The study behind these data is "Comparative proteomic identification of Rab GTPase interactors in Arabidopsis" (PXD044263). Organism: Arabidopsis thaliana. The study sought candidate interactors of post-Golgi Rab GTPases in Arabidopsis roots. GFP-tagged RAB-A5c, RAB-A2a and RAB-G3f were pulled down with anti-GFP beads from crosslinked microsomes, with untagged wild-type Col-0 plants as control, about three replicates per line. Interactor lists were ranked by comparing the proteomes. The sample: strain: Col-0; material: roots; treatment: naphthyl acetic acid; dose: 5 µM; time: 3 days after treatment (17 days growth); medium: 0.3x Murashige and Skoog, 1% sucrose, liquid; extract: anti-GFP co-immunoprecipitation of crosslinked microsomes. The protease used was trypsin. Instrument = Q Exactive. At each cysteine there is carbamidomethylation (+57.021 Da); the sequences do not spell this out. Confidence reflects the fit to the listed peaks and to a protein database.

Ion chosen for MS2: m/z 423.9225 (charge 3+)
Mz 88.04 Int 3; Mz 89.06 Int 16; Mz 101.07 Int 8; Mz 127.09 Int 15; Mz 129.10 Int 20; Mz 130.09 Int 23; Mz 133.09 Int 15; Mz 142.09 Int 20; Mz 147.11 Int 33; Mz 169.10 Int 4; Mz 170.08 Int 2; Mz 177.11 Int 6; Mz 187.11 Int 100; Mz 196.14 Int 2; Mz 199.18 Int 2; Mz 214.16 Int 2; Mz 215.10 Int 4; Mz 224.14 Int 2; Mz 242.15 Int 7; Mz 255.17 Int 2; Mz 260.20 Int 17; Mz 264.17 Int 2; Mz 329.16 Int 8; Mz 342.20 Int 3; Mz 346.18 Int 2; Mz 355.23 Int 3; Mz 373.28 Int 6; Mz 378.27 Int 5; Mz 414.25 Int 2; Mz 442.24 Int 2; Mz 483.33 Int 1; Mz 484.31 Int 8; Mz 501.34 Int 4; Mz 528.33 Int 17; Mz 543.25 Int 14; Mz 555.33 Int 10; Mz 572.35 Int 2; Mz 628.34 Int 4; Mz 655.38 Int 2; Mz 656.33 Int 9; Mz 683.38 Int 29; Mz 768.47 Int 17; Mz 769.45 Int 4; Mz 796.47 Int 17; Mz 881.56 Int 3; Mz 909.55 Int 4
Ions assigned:
* 147.11 = y1
* 260.20 = y2
* 373.28 = y3
* 501.34 = y4
* 528.33 = y9++
* 215.10 = b2
* 543.25 = b5
* 656.33 = b6
* 129.10 = y1-H2O
* 130.09 = y1-NH3
* 483.33 = y4-H2O
* 484.31 = y4-NH3
* 88.04 = a1
* 187.11 = a2
* 628.34 = a6
* 214.16 = internal LQ-CO
* 242.15 = internal LQ
* 329.16 = internal GRD
* 355.23 = internal LLQ
* 442.24 = internal GRDL
* 101.07 = imm(Q)
Ranked matches: {"DVGRDLLQLLK": "99%"}
PTMs: none
Molecular formula: C56H100N16O17
Monoisotopic mass: 1268.7452 Da
Precursor mass error: +0.3 ppm
Intensity explained: 61%
Cleavages seen: 7 of 10
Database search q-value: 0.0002
Measured neutral mass: 1268.746 Da
Stretches of unproven order: D1-V2, G3-D5